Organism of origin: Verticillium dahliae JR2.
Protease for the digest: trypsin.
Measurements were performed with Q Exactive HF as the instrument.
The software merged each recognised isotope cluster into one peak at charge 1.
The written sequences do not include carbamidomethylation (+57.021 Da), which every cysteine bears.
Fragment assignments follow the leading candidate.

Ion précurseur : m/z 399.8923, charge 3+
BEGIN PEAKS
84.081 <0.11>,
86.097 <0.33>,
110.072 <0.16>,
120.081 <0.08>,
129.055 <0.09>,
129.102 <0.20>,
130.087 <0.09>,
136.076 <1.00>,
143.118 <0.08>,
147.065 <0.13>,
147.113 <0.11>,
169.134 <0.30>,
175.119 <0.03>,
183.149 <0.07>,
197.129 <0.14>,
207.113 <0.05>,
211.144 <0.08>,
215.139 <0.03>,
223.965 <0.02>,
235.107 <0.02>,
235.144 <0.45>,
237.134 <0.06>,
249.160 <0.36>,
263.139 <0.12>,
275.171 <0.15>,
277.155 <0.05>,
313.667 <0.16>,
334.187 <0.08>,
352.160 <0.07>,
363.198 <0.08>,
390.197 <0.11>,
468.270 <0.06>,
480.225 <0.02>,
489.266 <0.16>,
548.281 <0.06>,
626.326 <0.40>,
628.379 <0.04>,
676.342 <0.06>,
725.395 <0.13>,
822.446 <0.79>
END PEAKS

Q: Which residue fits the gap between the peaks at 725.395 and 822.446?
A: Delta = 97.051; match: proline (P) (residue mass 97.053).

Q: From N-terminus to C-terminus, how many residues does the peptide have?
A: Residue count: 11.

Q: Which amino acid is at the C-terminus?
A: It is lysine (K).

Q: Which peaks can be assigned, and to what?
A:
84.08,imm. K-NH3
86.10,imm. L/I
110.07,imm. H
129.10,y1-H2O
130.09,y1-NH3
136.08,imm. Y
147.11,y1
169.13,PV-CO internal
183.15,LP-CO internal
197.13,PV internal
211.14,LP internal
235.14,a2
237.13,VH internal
249.16,YL-CO internal
263.14,b2
275.17,y3
277.16,YL internal
313.67,y6 2+
334.19,PVH internal
352.16,HVD internal
363.20,y7 2+
390.20,y4
468.27,y9 2+
489.27,y5
548.28,PVHVD internal
626.33,y6
725.40,y7
822.45,y8

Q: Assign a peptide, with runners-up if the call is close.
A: VYLPVHVDGAK
Match confidence: 99%

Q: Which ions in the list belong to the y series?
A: y1, y3, y4, y5, y6, y7, y8 and y9.